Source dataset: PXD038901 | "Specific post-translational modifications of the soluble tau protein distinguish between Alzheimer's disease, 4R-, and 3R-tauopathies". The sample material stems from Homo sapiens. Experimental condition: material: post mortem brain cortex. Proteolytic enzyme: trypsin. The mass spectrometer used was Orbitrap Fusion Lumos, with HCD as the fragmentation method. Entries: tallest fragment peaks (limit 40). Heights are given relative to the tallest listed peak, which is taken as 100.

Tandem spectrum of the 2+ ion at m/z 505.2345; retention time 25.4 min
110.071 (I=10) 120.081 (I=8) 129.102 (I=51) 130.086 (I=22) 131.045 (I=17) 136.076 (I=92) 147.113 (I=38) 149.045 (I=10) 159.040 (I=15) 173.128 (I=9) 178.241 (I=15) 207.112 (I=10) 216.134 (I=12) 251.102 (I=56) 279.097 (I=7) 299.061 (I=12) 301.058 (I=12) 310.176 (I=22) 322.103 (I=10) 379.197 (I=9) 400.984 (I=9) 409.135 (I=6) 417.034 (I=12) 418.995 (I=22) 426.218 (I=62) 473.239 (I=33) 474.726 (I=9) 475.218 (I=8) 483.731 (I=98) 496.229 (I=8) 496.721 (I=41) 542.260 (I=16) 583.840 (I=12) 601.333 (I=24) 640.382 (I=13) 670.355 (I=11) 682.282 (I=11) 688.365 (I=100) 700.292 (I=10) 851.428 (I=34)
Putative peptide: (carb)-DYSKYYK
Probability correct: 90%
Chemical formula: C47H64N10O15
Theoretical neutral mass: 1008.4553 Da
Error: -0.8 ppm
Bonds covered: 6 of 6
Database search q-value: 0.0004
Protein: Keratin, type I cytoskeletal 10 (KRT10, P13645)
Measured neutral mass: 1008.454 Da
Order taken from the database: none
Peaks accounted for: 147.113 (y1), 310.176 (y2), 473.239 (y3), 601.333 (y4), 688.365 (y5), 851.428 (y6), 426.218 (y6^2), 159.040 (b1), 322.103 (b2), 409.135 (b3), 700.292 (b5), 129.102 (y1-18), 130.086 (y1-17), 670.355 (y5-18), 682.282 (b5-18), 131.045 (a1), 496.229 (precursor-18^2), 496.721 (precursor-17^2), 216.134 (int(SK)), 251.102 (int(YS)), 379.197 (int(YSK)), 542.260 (int(YSKY)), 136.076 (imm. Y)